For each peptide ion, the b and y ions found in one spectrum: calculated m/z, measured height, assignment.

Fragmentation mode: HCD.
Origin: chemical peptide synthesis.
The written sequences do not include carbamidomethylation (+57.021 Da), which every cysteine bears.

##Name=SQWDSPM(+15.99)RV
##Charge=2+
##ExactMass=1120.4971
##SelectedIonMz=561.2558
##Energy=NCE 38
mz,Int.,ion
216.098,1.000,b2
259.641,0.032,y4++
274.187,0.079,y2
402.177,0.032,b3
421.223,0.032,y3
518.276,0.349,y4
605.308,0.619,y5
720.334,0.428,y6
906.414,0.365,y7

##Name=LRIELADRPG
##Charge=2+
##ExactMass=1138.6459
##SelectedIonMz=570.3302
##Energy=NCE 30
mz,Int.,ion
173.092,0.390,y2
270.192,0.130,b2
329.193,0.520,y3
383.277,0.040,b3
444.220,0.050,y4
484.288,1.000,b8++
512.319,0.140,b4
513.788,0.050,y9++
515.257,0.110,y5
532.814,0.070,b9++
628.341,0.240,y6
696.440,0.060,b6
757.384,0.150,y7
811.467,0.450,b7
870.468,0.320,y8

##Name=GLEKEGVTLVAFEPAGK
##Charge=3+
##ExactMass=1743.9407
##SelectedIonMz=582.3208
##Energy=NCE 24
mz,Int.,ion
147.113,0.020,y1
171.113,0.110,b2
204.134,0.030,y2
324.671,0.050,y6++
360.190,0.060,y7++
372.224,0.270,y4
407.719,0.080,b8++
409.724,0.140,y8++
428.250,0.090,b4
464.261,0.260,b9++
466.266,0.040,y9++
501.267,0.130,y5
513.795,0.280,b10++
516.790,0.020,y10++
549.314,0.080,b11++
557.293,0.010,b5
614.314,0.010,b6
648.335,0.740,y6
713.383,0.110,b7
719.372,1.000,y7
771.414,0.020,b15++
787.925,0.050,y15++
814.430,0.330,b8
818.441,0.360,y8
927.515,0.590,b9
931.525,0.050,y9
1026.583,0.080,b10
1097.620,0.050,b11

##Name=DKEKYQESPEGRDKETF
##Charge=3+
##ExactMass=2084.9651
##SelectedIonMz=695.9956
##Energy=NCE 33
mz,Int.,ion
166.086,0.760,y1
244.129,0.720,b2
267.134,1.000,y2
373.172,0.790,b3
396.698,0.050,b6++
426.714,0.310,y7++
461.219,0.070,b7++
491.235,0.060,y8++
501.267,0.280,b4
504.735,0.260,b8++
524.271,0.090,y4
539.762,0.750,y9++
553.262,0.040,b9++
583.278,0.470,y10++
639.298,0.090,y5
647.799,0.100,y11++
664.330,0.180,b5
711.828,0.150,y12++
724.344,0.170,b12++
781.858,0.100,b13++
792.389,0.100,b6
793.360,0.700,y13++
845.905,0.170,b14++
852.421,0.350,y7
857.408,0.720,y14++
910.427,0.340,b15++
921.431,0.160,b7
921.929,0.510,y15++
960.950,0.070,b16++
981.464,0.140,y8
1008.463,0.170,b8
1078.516,0.770,y9
1165.548,0.240,y10
1294.591,0.140,y11

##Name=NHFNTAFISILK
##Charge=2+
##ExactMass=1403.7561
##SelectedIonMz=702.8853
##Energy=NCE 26
mz,Int.,ion
147.113,0.120,y1
252.109,1.000,b2
260.197,0.200,y2
373.281,0.040,y3
399.178,0.300,b3
416.690,0.020,b7++
460.313,0.160,y4
473.233,0.040,b8++
513.220,0.080,b4
516.749,0.060,b9++
573.291,0.010,b10++
573.397,0.060,y5
614.268,0.040,b5
629.833,0.010,b11++
645.864,0.460,y11++
685.305,0.070,b6
720.465,0.090,y6
791.503,0.110,y7
832.374,0.100,b7
892.550,0.120,y8
945.458,0.100,b8
1006.593,0.420,y9
1032.490,0.070,b9
1145.574,0.070,b10
1153.662,0.810,y10
1258.658,0.070,b11

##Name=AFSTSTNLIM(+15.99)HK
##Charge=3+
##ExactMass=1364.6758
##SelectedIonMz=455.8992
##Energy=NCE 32
mz,Int.,ion
147.113,0.610,y1
219.113,0.620,b2
284.172,0.760,y2
386.213,0.130,y6++
431.207,1.000,y3
436.737,0.250,y7++
480.253,0.250,y8++
530.776,0.130,y9++
544.291,0.990,y4
574.292,0.400,y10++
657.375,0.640,y5
771.418,0.540,y6
872.466,0.410,y7
959.498,0.450,y8

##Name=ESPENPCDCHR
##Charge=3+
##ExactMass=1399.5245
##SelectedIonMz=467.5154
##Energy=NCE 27
mz,Int.,ion
175.119,0.071,y1
217.082,0.071,b2
236.608,0.095,y3++
312.178,0.048,y2
374.137,0.071,y5++
422.663,1.000,y6++
472.209,0.119,y3
479.685,0.429,y7++
544.206,0.214,y8++
587.235,0.167,y4
592.732,0.738,y9++
636.248,0.048,y10++
747.266,0.095,y5
844.319,0.286,y6
958.362,0.119,y7